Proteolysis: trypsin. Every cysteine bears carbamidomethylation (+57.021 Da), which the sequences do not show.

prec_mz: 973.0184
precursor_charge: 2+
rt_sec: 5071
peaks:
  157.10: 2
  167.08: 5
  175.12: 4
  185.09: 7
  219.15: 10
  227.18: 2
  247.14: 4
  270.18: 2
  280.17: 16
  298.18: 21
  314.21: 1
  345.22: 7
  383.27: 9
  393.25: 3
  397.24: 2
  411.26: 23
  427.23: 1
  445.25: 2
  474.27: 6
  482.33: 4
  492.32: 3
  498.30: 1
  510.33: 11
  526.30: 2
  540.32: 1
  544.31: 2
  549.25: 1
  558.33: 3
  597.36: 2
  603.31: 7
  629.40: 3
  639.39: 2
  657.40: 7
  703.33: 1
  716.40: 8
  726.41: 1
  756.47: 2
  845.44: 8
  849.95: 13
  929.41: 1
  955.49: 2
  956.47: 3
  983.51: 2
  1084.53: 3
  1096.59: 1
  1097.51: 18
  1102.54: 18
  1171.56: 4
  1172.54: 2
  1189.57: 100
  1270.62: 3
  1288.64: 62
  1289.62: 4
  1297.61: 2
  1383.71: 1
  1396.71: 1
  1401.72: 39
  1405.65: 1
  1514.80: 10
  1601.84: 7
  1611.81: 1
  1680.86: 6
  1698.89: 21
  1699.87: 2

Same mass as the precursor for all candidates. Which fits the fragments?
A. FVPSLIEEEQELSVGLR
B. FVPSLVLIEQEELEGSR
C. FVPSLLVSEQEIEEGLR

C, sequence FVPSLLVSEQEIEEGLR.

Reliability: 99%
Assigned peaks:
| m/z | ion |
|---|---|
| 175.12 | y1 |
| 345.22 | y3 |
| 474.27 | y4 |
| 603.31 | y5 |
| 716.40 | y6 |
| 845.44 | y7 |
| 1102.54 | y9 |
| 1189.57 | y10 |
| 1288.64 | y11 |
| 1401.72 | y12 |
| 1514.80 | y13 |
| 1601.84 | y14 |
| 1698.89 | y15 |
| 849.95 | y15²⁺ |
| 247.14 | b2 |
| 544.31 | b5 |
| 657.40 | b6 |
| 756.47 | b7 |
| 955.49 | y8-H2O |
| 956.47 | y8-NH3 |
| 1084.53 | y9-H2O |
| 1171.56 | y10-H2O |
| 1172.54 | y10-NH3 |
| 1270.62 | y11-H2O |
| 1383.71 | y12-H2O |
| 526.30 | b5-H2O |
| 639.39 | b6-H2O |
| 219.15 | a2 |
| 629.40 | a6 |
| 157.10 | internal-PS-CO |
| 167.08 | internal-PS-H2O |
| 185.09 | internal-PS |
| 227.18 | internal-LL |
| 280.17 | internal-PSL-H2O |
| 298.18 | internal-PSL |
| 314.21 | internal-SLL |
| 397.24 | internal-VPSL |
| 411.26 | internal-PSLL |
| 510.33 | internal-PSLLV |
| 597.36 | internal-PSLLVS |